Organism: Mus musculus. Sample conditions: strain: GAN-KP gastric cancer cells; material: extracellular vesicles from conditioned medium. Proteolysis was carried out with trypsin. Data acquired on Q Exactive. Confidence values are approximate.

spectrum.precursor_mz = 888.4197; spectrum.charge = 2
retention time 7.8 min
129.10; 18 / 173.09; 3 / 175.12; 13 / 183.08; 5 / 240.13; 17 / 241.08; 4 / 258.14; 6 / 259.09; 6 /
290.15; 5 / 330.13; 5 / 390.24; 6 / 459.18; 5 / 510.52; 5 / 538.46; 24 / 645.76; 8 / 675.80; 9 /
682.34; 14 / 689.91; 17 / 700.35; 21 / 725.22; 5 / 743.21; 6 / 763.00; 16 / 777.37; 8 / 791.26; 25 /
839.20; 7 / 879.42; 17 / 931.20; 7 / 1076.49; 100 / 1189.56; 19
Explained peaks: [(175.12, "y1"), (290.15, "y2"), (777.37, "y6"), (1076.49, "y9"), (1189.56, "y10"), (330.13, "b3"), (459.18, "b4"), (700.35, "b6"), (183.08, "b2-H2O"), (682.34, "b6-H2O"), (173.09, "a2"), (879.42, "prec-H2O^2"), (240.13, "int. EK-H2O"), (241.08, "int. EE-H2O"), (258.14, "int. EK"), (259.09, "int. EE")]
Putative peptide: EAEEKLPSDTEKEDR, 99%
Calculated mass: 1774.8221 Da | Mass error: +1.5 ppm | Bonds covered: 7 of 14 | Source protein: Reticulon-4 (Rtn4, Q99P72) | Residues: 946-960